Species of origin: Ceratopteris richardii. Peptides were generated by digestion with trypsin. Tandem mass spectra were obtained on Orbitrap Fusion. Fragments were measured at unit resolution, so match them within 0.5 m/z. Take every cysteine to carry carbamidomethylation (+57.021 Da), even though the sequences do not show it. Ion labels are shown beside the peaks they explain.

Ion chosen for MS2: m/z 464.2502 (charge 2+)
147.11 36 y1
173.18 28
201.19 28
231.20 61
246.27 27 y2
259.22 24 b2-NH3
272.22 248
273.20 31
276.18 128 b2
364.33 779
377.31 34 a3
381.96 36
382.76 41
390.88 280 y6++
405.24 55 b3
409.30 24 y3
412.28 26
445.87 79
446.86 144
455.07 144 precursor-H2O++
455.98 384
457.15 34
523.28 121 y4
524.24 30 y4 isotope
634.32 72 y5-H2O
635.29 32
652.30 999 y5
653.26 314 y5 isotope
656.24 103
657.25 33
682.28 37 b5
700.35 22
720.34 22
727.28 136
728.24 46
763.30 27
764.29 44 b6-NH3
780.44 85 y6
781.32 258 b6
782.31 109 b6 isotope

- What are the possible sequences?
  #1 FKENYVK (0.99)

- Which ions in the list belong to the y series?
  y1, y2, y3, y4, y5 and y6.

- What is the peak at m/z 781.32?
  The peak at m/z 781.32 belongs to b6, i.e. the first 6 residues (FKENYV), charge 1+.

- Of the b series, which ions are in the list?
  b2, b3, b5 and b6.